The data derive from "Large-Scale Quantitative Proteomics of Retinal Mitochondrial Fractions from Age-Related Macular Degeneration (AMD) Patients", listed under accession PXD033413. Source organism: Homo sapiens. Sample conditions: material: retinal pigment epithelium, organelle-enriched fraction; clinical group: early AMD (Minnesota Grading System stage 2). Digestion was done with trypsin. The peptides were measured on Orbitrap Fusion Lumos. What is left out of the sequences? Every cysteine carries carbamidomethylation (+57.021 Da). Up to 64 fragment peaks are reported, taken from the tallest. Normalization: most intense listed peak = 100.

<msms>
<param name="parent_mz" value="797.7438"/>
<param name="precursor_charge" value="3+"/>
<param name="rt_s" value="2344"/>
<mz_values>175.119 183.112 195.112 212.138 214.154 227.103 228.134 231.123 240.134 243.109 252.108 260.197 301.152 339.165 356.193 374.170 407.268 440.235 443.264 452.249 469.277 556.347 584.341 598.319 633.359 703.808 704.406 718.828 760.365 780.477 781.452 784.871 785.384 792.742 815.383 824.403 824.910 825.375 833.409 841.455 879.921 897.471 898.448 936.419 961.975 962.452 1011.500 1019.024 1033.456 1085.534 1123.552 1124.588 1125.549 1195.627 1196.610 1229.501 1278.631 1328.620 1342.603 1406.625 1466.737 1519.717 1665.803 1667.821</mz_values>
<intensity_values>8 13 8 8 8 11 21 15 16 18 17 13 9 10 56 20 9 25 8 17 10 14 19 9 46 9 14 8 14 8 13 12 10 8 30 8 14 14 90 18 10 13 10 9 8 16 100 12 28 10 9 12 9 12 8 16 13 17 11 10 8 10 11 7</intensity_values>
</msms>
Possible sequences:
  LNQLEKPPEKEEDHAPEFIK [very high]
PTMs: none; Mass error: -0.9 ppm; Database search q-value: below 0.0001; Measured neutral mass: 2390.210 Da; Order taken from the database: L1-N2, P8-E11, E12-D13, P16-E17, I19-K20
Annotated peaks: y2 = 260.20, y3 = 407.27, y5 = 633.36, y6 = 704.41, y7 = 841.46, y9 = 1085.53, y13^2+ = 784.87, y14 = 1665.80, y14^2+ = 833.41, y16^2+ = 961.98, b2 = 228.13, b3 = 356.19, b4 = 469.28, b5 = 598.32, y14-18^2+ = 824.40, b3-17 = 339.17, b4-17 = 452.25, internal PEF = 374.17, y14-18^2+ isotope = 824.91